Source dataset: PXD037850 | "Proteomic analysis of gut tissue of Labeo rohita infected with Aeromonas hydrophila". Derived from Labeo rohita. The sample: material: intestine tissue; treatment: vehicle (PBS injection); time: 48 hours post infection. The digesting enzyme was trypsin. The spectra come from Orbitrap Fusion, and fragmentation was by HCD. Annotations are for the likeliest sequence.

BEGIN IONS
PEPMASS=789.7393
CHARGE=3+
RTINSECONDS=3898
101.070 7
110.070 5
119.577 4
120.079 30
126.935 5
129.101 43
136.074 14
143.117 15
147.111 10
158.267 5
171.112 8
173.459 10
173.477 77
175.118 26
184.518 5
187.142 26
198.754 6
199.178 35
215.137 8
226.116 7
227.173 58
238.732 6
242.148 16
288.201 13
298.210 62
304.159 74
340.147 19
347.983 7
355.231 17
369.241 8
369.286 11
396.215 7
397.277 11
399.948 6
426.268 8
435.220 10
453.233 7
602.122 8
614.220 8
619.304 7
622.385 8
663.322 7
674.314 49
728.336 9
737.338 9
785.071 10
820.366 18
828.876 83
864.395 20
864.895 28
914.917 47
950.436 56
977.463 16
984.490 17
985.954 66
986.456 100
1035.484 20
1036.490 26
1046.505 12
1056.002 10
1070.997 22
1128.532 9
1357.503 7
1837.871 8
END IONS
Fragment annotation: 175.118 y1, 304.159 y2, 674.314 y11(2+), 828.876 y14(2+), 864.395 y15(2+), 914.917 y16(2+), 950.436 y17(2+), 985.954 y18(2+), 1035.484 y19(2+), 1070.997 y20(2+), 227.173 b2, 298.210 b3, 397.277 b4, 820.366 y14-NH3(2+), 622.385 b7-H2O, 199.178 a2, 143.117 AV-CO internal, 171.112 AV internal, 242.148 AVA internal, 355.231 LAVA internal, 120.079 immonium F, 864.895 y15(2+)+i, 986.456 y18(2+)+i
Interpretation: LLAVAATAPPDAPNRDEVFDER, probability 0.90
Elemental formula: C103H163N29O35 | Precursor mass error: +4.0 ppm | Bond coverage: 10 of 21 | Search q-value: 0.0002 | Order not shown by the fragments: P9-D11, A12-D20